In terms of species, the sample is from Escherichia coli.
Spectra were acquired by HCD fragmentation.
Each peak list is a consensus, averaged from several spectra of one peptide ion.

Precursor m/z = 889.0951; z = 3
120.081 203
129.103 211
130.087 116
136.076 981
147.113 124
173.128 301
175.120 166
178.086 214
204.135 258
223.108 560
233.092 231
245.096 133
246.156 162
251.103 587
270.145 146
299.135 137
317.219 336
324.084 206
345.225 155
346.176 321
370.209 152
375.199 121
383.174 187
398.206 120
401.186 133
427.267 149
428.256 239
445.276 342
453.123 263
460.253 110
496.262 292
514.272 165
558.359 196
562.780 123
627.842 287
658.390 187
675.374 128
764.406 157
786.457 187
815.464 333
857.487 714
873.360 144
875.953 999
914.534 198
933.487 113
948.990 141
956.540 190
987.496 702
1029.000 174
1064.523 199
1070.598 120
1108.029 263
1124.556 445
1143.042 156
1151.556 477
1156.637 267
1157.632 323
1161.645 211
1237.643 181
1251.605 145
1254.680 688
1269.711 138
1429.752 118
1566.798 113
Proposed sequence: YSISSAC(+57.02)ATSAHC(+57.02)IGNAVEQIQLGK, 99%
Modifications: carbamidomethylation on C7 and carbamidomethylation on C13 | Formula: C111H181N33O39S2 | Share of listed intensity explained: 47% | Protein match: 3-oxoacyl-[acyl-carrier-protein] synthase 1 (fabB, P0A953) | Taxon: Escherichia coli
Annotation: 136.076 imm Y; 251.103 b2; 223.108 a2; 1151.556 y22 2+; 445.276 y4; 317.219 y3; 815.464 y7; 1157.632 y11 iso1; 346.176 b3-H2O; 1156.637 y11; 1108.029 y21 2+; 204.135 y2; 428.256 y4-NH3; 233.092 b2-H2O; 129.103 y1-H2O; 1064.523 y20 2+; 914.534 y8; 558.359 y5; 1029.000 y19 2+; 1143.042 y22-NH3 2+; 370.209 int(QIQ); 427.267 y4-H2O; 1251.605 y24 2+; 948.990 y18 2+; 1269.711 y12; 147.113 y1; 1429.752 y13; 130.087 y1-NH3; 1566.798 y14